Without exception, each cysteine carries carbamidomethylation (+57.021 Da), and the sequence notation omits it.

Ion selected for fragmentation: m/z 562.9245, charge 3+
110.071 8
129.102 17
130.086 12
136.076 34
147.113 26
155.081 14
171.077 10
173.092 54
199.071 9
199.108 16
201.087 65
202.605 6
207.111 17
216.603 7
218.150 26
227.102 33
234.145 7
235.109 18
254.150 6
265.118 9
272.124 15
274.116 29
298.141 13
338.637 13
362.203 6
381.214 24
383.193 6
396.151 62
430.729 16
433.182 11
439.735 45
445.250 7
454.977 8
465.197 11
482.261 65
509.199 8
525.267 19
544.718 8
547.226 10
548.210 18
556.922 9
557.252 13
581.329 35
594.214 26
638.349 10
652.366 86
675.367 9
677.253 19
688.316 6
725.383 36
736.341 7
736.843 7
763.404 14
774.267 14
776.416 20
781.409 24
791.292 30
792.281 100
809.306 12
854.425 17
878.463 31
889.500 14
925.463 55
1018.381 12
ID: QSPHDEDPQ(+0.98)AVTYAK
P(correct): 99%
Molecular formula: C72H107N19O28 | Theoretical neutral mass: 1685.7533 Da | Precursor error: -1.0 ppm | Source protein: Leukocyte immunoglobulin-like receptor subfamily B member 4 (LILRB4, Q8NHJ6) | Position in protein: 348-362 | Neutral mass: 1685.752 Da | Order taken from the database: Q1-S2, P3-D7
What each peak is: 147.113 y1 | 218.150 y2 | 381.214 y3 | 482.261 y4 | 581.329 y5 | 652.366 y6 | 781.409 y7 | 878.463 y8 | 439.735 y8^2+ | 736.341 y13^2+ | 809.306 b7 | 129.102 y1-H2O | 130.086 y1-NH3 | 763.404 y7-H2O | 430.729 y8-H2O^2+ | 199.071 b2-NH3 | 433.182 b4-NH3 | 216.603 b4-H2O^2+ | 547.226 b5-H2O | 548.210 b5-NH3 | 274.116 b5-H2O^2+ | 677.253 b6-NH3 | 338.637 b6-H2O^2+ | 791.292 b7-H2O | 792.281 b7-NH3 | 396.151 b7-H2O^2+ | 1018.381 b9-NH3 | 509.199 b9-H2O^2+ | 544.718 b10-H2O^2+ | 556.922 precursor-H2O^3+ | 557.252 precursor-NH3^3+ | 173.092 Q(+0.98)A-CO internal | 199.108 PQ(+0.98)-CO internal | 201.087 Q(+0.98)A internal | 207.111 YA-CO internal | 227.102 PQ(+0.98) internal | 235.109 YA internal | 265.118 TY internal | 298.141 PQ(+0.98)A internal | 594.214 PHDED internal | 110.071 H immonium | 136.076 Y immonium | 736.843 y13^2+ iso1

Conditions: The sample analysed here came from Homo sapiens. Proteolysis: trypsin. Ions fragmented via HCD.